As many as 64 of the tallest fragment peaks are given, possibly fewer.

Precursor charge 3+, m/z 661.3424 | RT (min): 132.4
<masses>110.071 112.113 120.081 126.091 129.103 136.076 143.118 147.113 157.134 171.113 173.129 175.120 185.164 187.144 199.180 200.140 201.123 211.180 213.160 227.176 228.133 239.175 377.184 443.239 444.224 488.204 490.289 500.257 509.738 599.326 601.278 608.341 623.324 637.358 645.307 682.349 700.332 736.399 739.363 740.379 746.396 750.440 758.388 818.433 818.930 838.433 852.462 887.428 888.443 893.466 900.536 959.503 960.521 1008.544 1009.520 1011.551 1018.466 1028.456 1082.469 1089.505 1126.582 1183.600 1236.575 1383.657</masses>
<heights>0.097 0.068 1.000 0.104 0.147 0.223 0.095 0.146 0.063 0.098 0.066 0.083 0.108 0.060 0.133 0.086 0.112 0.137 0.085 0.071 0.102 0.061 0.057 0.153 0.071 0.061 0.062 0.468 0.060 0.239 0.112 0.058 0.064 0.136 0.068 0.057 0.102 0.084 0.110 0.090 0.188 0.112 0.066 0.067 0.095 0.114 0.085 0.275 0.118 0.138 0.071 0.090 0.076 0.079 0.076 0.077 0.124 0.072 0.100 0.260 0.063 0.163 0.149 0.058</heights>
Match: LDSGEVVVGDGGFLFTLEK - 90%
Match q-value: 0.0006; Protein: S-methylmethionine--homocysteine S-methyltransferase BHMT2 (Bhmt2, Q68FT5); Precursor neutral mass: 1981.005 Da; Residues the ladder does not order: L1-V6, G11-F13, T16-E18
Labelled peaks:
- y1 +K, 147.113
- y4 +TLE, 490.289
- y5 +F, 637.358
- y6 +L, 750.440
- y9 +GGF, 1011.551
- y10 +D, 1126.582
- y11 +G, 1183.600
- b6, 601.278
- y1-H2O, 129.103
- b7-H2O, 682.349
- b9-H2O, 838.433
- a2, 201.123
- imm(F), 120.081

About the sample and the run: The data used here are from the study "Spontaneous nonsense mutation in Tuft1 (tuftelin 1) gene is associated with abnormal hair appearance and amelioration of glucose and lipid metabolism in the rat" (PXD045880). Organism of origin: Rattus norvegicus. Liver powder solubilised in 1% SDS, reduced with TCEP, alkylated with MMTS, SP4 cleanup, Lys-C/trypsin digestion, C18 desalting; 50 cm C18 nanoLC, 120 min gradient, Orbitrap Exploris 480 DDA with FAIMS (-40/-60 V). Digested with trypsin. How were the spectra acquired? On Orbitrap Exploris 480, using HCD.